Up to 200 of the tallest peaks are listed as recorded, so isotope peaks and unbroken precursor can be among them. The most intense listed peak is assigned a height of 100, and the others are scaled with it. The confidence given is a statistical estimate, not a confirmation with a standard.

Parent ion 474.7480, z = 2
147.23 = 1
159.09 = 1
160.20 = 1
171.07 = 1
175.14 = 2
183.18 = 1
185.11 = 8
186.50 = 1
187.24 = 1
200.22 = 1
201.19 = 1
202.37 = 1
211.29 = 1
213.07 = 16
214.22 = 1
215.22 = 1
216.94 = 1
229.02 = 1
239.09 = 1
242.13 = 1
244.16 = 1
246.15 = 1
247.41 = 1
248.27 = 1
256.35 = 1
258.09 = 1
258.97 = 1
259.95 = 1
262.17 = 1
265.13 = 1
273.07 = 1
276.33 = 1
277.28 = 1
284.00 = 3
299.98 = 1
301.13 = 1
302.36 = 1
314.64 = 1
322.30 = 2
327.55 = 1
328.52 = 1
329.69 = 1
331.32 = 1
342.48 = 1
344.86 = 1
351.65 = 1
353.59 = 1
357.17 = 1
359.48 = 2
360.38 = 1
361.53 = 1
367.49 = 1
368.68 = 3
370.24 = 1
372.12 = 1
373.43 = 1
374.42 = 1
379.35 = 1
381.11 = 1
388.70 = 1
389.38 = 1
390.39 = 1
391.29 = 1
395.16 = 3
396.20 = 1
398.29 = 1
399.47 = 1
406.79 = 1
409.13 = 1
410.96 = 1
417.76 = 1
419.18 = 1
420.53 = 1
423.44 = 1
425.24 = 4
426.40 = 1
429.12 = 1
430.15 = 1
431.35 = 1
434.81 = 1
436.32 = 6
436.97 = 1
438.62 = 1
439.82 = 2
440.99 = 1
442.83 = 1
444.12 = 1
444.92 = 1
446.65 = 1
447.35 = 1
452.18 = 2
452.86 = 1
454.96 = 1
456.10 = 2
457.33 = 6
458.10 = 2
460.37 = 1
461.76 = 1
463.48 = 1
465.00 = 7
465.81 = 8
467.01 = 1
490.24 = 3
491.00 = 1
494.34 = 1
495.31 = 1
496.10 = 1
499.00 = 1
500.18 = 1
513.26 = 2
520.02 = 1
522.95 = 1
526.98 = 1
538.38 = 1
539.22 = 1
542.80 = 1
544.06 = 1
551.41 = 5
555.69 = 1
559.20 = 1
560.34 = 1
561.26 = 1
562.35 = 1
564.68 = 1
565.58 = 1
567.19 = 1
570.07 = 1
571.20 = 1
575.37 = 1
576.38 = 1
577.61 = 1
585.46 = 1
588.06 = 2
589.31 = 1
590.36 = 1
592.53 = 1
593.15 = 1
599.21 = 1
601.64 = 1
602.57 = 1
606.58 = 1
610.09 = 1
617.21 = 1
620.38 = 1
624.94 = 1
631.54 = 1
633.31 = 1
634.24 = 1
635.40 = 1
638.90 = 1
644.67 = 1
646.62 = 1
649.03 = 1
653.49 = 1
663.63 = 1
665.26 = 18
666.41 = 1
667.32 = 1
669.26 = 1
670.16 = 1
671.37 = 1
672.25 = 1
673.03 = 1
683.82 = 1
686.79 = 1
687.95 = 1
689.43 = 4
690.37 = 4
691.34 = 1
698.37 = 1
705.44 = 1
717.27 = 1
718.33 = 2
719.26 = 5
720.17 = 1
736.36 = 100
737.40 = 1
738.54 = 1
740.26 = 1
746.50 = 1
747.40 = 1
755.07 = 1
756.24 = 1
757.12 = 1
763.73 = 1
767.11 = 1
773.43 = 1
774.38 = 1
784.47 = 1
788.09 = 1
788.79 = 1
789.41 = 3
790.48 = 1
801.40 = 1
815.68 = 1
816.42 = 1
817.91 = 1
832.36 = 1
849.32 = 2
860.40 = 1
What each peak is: y3 +NFR at 436.32, y4 +D at 551.41, y5 +N at 665.26, y6 +A at 736.36, y6²⁺ at 368.68, y7 +L at 849.32, y7²⁺ at 425.24, b2 +VL at 213.07, b3 +A at 284.00, b5 +ND at 513.26, y6-H2O at 718.33, y6-NH3 at 719.26, a2 at 185.11, parent-H2O²⁺ at 465.81, y5 iso1 at 666.41, y6-NH3 iso1 at 720.17, y6 iso1 at 737.40
Suggested sequence: VLANDNFR
How sure: 0.99
Modified residues: none; Explained intensity: 62%; Order not fixed by the main ion series: N6-R8

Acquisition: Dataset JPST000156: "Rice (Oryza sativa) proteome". The material is from Oryza sativa. The digestion used trypsin. Spectrometer: LTQ Orbitrap. Fragments were measured at unit resolution, so match them within 0.5 m/z.